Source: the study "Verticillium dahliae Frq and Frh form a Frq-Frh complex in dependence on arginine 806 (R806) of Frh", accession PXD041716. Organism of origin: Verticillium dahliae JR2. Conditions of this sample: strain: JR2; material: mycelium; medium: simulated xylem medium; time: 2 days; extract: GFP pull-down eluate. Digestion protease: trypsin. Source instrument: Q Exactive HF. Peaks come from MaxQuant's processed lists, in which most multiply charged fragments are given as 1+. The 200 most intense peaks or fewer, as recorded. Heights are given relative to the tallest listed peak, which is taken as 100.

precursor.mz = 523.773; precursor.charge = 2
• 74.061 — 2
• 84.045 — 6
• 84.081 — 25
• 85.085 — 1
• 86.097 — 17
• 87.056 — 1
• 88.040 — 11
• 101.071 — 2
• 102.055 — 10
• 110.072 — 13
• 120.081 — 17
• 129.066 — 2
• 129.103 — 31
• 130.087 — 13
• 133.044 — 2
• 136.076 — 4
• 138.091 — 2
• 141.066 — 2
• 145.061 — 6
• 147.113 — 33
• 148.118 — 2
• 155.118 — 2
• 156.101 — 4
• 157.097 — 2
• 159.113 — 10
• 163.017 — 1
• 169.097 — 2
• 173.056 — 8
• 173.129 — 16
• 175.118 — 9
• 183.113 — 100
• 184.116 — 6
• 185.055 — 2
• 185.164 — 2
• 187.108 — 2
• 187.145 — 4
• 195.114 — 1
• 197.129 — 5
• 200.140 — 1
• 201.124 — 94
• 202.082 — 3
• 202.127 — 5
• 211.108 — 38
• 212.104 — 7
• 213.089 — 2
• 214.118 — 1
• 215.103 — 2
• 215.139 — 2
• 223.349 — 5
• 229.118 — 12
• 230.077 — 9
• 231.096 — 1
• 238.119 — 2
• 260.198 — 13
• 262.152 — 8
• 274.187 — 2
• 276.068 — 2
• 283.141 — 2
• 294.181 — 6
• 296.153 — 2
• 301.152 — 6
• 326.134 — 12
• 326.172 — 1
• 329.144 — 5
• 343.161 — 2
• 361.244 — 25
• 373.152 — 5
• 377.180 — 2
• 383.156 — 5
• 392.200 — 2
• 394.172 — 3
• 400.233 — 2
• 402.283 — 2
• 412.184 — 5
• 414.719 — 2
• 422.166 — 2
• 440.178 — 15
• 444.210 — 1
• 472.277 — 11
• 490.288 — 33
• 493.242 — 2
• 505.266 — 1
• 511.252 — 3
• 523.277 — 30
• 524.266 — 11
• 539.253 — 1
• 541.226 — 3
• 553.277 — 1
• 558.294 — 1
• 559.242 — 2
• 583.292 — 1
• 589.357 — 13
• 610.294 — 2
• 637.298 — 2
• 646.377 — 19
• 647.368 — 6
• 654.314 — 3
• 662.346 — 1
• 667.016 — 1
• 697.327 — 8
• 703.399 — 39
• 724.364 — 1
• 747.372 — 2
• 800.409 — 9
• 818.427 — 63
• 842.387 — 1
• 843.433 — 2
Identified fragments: 147.113 y1+ | 260.198 y2+ | 361.244 y3+ | 490.288 y4+ | 589.357 y5+ | 646.377 y6+ | 703.399 y7+ | 818.427 y8+ | 229.118 b2+ | 129.103 y1-H2O+ | 130.087 y1-NH3+ | 472.277 y4-H2O+ | 800.409 y8-H2O+ | 211.108 b2-H2O+ | 326.134 b3-H2O+ | 383.156 b4-H2O+ | 440.178 b5-H2O+ | 102.055 a1+ | 201.124 a2+ | 145.061 internal-DG-CO | 157.097 internal-GV | 173.056 internal-DG | 187.108 internal-VD-CO | 187.145 internal-TL-CO | 197.129 internal-TL-H2O | 213.089 internal-ET-H2O | 214.118 internal-GGV | 215.103 internal-VD | 215.139 internal-TL | 230.077 internal-DGG | 231.096 internal-ET | 329.144 internal-VDGG | 343.161 internal-GGVE | 74.061 imm. T | 84.045 imm. E-H2O | 84.081 imm. K-NH3 | 86.097 imm. L/I | 88.040 imm. D | 85.085 imm. K-NH3 M+1 | 148.118 y1+ M+1 | 202.127 a2+ M+1
Likeliest peptide: EVDGGVETLK (confident, 99%)
Mods: none; Molecular formula: C44H75N11O18; Explained intensity: 63%; Cleavages seen: 8 of 9; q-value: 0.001; Measured neutral mass: 1045.531 Da; Residues the ladder does not order: E1-V2